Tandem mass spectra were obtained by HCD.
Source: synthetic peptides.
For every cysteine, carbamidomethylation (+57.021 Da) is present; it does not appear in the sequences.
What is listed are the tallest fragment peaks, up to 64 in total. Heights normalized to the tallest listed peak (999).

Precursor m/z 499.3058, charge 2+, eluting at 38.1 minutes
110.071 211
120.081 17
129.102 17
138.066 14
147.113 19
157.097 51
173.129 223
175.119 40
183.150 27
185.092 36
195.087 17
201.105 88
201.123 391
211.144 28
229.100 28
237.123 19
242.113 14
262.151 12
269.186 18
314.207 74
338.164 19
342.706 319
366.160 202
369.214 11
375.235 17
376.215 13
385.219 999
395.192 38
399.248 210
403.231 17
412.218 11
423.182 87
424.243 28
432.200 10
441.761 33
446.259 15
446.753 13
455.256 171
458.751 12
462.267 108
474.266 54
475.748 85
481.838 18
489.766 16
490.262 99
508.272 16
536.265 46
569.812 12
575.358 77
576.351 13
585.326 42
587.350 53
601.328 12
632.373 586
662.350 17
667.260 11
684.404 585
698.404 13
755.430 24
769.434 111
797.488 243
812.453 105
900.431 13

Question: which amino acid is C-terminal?
R (arginine).

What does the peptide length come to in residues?
Length: 9 residues.

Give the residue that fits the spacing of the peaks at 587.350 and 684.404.
gap=97.054; residue=proline (P); residue mass=97.053

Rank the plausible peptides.
TVLPLAVER (confident)

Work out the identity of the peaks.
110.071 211 unassigned
120.081 17 unassigned
129.102 17 unassigned
138.066 14 unassigned
147.113 19 unassigned
157.097 51 unassigned
173.129 223 a2
175.119 40 y1
183.150 27 int LP-CO
185.092 36 unassigned
195.087 17 unassigned
201.105 88 unassigned
201.123 391 b2
211.144 28 int LP
229.100 28 unassigned
237.123 19 unassigned
242.113 14 unassigned
262.151 12 unassigned
269.186 18 unassigned
314.207 74 b3
338.164 19 unassigned
342.706 319 y6^2
366.160 202 unassigned
369.214 11 unassigned
375.235 17 unassigned
376.215 13 unassigned
385.219 999 y3-H2O
395.192 38 unassigned
399.248 210 y7^2
403.231 17 y3
412.218 11 unassigned
423.182 87 unassigned
424.243 28 unassigned
432.200 10 unassigned
441.761 33 unassigned
446.259 15 unassigned
446.753 13 unassigned
455.256 171 unassigned
458.751 12 unassigned
462.267 108 unassigned
474.266 54 y4
475.748 85 unassigned
481.838 18 unassigned
489.766 16 unassigned
490.262 99 unassigned
508.272 16 unassigned
536.265 46 unassigned
569.812 12 unassigned
575.358 77 unassigned
576.351 13 unassigned
585.326 42 unassigned
587.350 53 y5
601.328 12 unassigned
632.373 586 unassigned
662.350 17 unassigned
667.260 11 unassigned
684.404 585 y6
698.404 13 unassigned
755.430 24 unassigned
769.434 111 unassigned
797.488 243 y7
812.453 105 unassigned
900.431 13 unassigned

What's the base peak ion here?
The peak at m/z 385.219 comes from y3-H2O, that is, the last 3 residues (VER), charge 1+ after loss of water.

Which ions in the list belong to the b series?
b2 and b3.

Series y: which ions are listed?
y1, y3, y4, y5, y6 and y7.